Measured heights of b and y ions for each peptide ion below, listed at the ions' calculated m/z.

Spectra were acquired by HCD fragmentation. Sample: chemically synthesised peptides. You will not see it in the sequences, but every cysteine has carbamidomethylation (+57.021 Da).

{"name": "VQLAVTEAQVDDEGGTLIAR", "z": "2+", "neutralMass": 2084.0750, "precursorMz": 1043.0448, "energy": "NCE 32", "masses": [175.119, 228.134, 246.156, 341.218, 359.240, 412.255, 472.324, 511.324, 573.372, 612.372, 630.393, 687.415, 741.414, 812.451, 816.457, 931.484, 1039.578, 1046.511, 1145.580, 1273.638, 1344.675, 1455.696, 1473.718, 1574.766, 1673.834, 1744.871, 1857.955], "heights": [0.13, 1.00, 0.18, 0.67, 0.09, 0.53, 0.06, 0.14, 0.04, 0.04, 0.07, 0.26, 0.04, 0.06, 0.38, 0.35, 0.02, 0.44, 0.46, 0.36, 0.60, 0.05, 0.34, 0.83, 0.25, 0.12, 0.07], "ann": ["y1", "b2", "y2", "b3", "y3", "b4", "y4", "b5", "y5", "b6", "y6", "y7", "b7", "b8", "y8", "y9", "b10", "y10", "y11", "y12", "y13", "b14", "y14", "y15", "y16", "y17", "y18"]}

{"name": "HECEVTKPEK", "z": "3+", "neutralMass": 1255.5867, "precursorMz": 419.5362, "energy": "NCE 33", "masses": [147.113, 267.109, 276.155, 373.208, 378.653, 427.139, 501.303, 556.182, 602.351, 655.250, 701.419], "heights": [0.31, 0.32, 0.08, 1.00, 0.09, 0.30, 0.09, 0.60, 0.36, 0.20, 0.07], "ann": ["y1", "b2", "y2", "y3", "b6^2+", "b3", "y4", "b4", "y5", "b5", "y6"]}

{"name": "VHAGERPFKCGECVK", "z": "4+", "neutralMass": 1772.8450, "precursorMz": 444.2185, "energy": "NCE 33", "masses": [147.113, 237.135, 246.181, 308.172, 325.672, 375.512, 376.657, 406.212, 427.546, 440.704, 447.733, 470.560, 489.567, 494.236, 510.231, 513.247, 514.239, 535.254, 558.933, 562.765, 591.795, 592.276, 640.816, 650.337, 684.828, 705.337, 733.848, 752.307, 764.843, 769.366, 880.402, 1027.470, 1124.523], "heights": [0.47, 0.91, 0.19, 0.10, 0.03, 0.04, 0.16, 0.29, 0.06, 0.07, 0.06, 0.07, 0.14, 0.06, 0.07, 1.00, 0.08, 0.12, 0.86, 0.17, 0.02, 0.72, 0.06, 0.02, 0.06, 0.16, 0.63, 0.56, 0.07, 0.37, 0.07, 0.02, 0.03], "ann": ["y1", "b2", "y2", "b3", "b6^2+", "y9^3+", "y6^2+", "y3", "y10^3+", "y7^2+", "b8^2+", "y11^3+", "y12^3+", "b5", "b13^3+", "y13^3+", "y8^2+", "y4", "y14^3+", "y9^2+", "b10^2+", "y5", "y10^2+", "b6", "b12^2+", "y11^2+", "y12^2+", "y6", "b13^2+", "y13^2+", "y7", "y8", "y9"]}

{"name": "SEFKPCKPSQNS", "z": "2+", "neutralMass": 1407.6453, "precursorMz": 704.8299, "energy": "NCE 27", "masses": [217.082, 220.093, 348.151, 364.150, 459.211, 492.245, 523.258, 532.236, 589.298, 595.287, 596.793, 652.309, 660.331, 661.314, 749.329, 820.362, 877.424, 917.415, 974.476, 1045.510, 1061.508, 1192.578], "heights": [0.21, 0.03, 0.02, 0.13, 0.05, 0.03, 0.11, 0.21, 0.02, 0.04, 0.22, 0.07, 0.05, 0.06, 0.02, 0.02, 0.08, 1.00, 0.02, 0.08, 0.02, 0.02], "ann": ["b2", "y2", "y3", "b3", "y8^2+", "b4", "y9^2+", "y5", "b5", "b10^2+", "y10^2+", "b11^2+", "y6", "y11^2+", "b6", "y7", "b7", "y8", "b8", "y9", "b9", "y10"]}

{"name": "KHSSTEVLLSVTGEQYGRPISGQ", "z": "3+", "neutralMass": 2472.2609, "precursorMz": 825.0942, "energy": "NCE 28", "masses": [147.076, 291.130, 385.196, 441.738, 498.280, 501.267, 541.796, 591.330, 641.854, 657.368, 714.389, 734.886, 769.384, 798.915, 877.453, 882.468, 987.008, 995.552, 1005.511, 1082.584, 1092.076, 1134.554, 1191.575, 1292.623], "heights": [1.00, 0.17, 0.17, 0.33, 0.34, 0.36, 0.38, 0.20, 0.26, 0.14, 0.85, 0.22, 0.40, 0.17, 0.67, 0.58, 0.45, 0.31, 0.50, 0.29, 0.29, 0.21, 0.79, 0.46], "ann": ["y1", "y3", "b7^2+", "b8^2+", "b9^2+", "y5", "b10^2+", "b11^2+", "b12^2+", "y6", "y7", "b14^2+", "b7", "b15^2+", "y8", "b8", "b18^2+", "b9", "y9", "b10", "b20^2+", "y10", "y11", "y12"]}